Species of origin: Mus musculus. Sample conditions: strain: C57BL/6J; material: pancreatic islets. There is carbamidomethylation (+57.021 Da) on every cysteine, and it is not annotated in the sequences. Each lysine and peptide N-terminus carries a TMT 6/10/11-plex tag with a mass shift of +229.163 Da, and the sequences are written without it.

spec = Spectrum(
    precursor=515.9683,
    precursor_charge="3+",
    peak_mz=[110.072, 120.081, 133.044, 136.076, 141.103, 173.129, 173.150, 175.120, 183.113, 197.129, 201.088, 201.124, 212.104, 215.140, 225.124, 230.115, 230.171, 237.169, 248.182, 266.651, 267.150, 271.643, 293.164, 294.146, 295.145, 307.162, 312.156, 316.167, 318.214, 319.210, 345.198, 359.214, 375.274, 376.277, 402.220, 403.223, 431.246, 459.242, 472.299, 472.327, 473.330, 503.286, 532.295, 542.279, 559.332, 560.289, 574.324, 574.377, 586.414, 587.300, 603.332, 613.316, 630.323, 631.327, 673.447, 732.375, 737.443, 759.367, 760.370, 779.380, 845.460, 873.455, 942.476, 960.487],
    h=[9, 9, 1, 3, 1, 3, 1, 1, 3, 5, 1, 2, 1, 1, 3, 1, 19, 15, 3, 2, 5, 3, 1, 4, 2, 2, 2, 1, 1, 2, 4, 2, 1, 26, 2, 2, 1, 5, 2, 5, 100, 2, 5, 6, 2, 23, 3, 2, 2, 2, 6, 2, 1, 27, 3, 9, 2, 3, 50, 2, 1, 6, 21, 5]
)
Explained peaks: y2 (473.330); b5 (760.370); b4 (631.327); y1 (376.277); b3 (560.289); intact tag (230.171); y2++ (237.169); a5 (732.375); a4 (603.332); b6 (873.455); b3-H2O (542.279); a3 (532.295); y4 (673.447); internal-LS-H2O (183.113); internal-LS-CO (173.129); b4-H2O (613.316); internal-LS (201.124); a6 (845.460); internal-Q[Deamidated]A (201.088); b2 (431.246)
Suggested sequence: SNQ[Deamidated]AELLSPK (confidence 35%) / SNQ[Deamidated]AELLPSK (confidence 35%)
Neutral mass: 1544.883 Da